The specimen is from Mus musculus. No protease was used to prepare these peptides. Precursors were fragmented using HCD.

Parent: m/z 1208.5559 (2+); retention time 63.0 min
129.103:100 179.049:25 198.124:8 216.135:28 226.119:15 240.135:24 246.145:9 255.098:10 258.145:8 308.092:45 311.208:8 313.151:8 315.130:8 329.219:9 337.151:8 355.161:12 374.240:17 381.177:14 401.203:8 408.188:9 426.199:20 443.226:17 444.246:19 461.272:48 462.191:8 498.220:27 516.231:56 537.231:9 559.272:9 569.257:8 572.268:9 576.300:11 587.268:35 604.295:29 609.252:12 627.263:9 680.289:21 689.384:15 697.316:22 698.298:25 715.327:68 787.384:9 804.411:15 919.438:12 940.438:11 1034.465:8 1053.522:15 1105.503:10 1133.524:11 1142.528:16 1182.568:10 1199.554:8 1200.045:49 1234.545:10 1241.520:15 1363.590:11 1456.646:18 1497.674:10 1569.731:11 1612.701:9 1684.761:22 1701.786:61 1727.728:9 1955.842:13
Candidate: [Acetyl]-TEKDAQPQLEEADDDLDSKLN
Confidence: near certain
PTMs: acetylation on the N-terminus
Precursor mass error: +2.0 ppm
Explained intensity: 69%
Backbone bonds with an ion: 17 of 20
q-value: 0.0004
Protein match: Rho GDP-dissociation inhibitor 2 (Arhgdib, Q61599)
Position in protein: 2-22
Measured neutral mass: 2415.097 Da
Ion assignments:
m/z 715.327: b6
m/z 1701.786: y15
m/z 516.231: b4
m/z 1200.045: prec-NH3²⁺
m/z 461.272: y4
m/z 587.268: b5
m/z 216.135: int. SK
m/z 498.220: b4-H2O
m/z 698.298: b6-NH3
m/z 240.135: int. EK-H2O
m/z 697.316: b6-H2O
m/z 1684.761: y15-NH3
m/z 444.246: y4-NH3
m/z 374.240: y3
m/z 443.226: int. KDAQ
m/z 1142.528: b20²⁺
m/z 226.119: int. QP
m/z 1053.522: b9
m/z 689.384: y6
m/z 804.411: y7
m/z 1955.842: b17
m/z 919.438: y8
m/z 940.438: b8
m/z 576.300: y5
m/z 1363.590: y12
m/z 1133.524: b20-H2O²⁺
m/z 1105.503: y10
m/z 1182.568: b10
m/z 1234.545: y11
m/z 1497.674: b13
m/z 255.098: b2-H2O
m/z 246.145: y2
m/z 329.219: int. SKL
m/z 1727.728: b15
m/z 559.272: y5-NH3
m/z 1612.701: b14
m/z 787.384: y7-NH3
m/z 569.257: b5-H2O
m/z 258.145: int. EK
m/z 1034.465: y9
m/z 311.208: int. SKL-H2O
m/z 198.124: int. QP-CO
m/z 315.130: int. DAQ
m/z 401.203: b3
m/z 1199.554: prec-H2O²⁺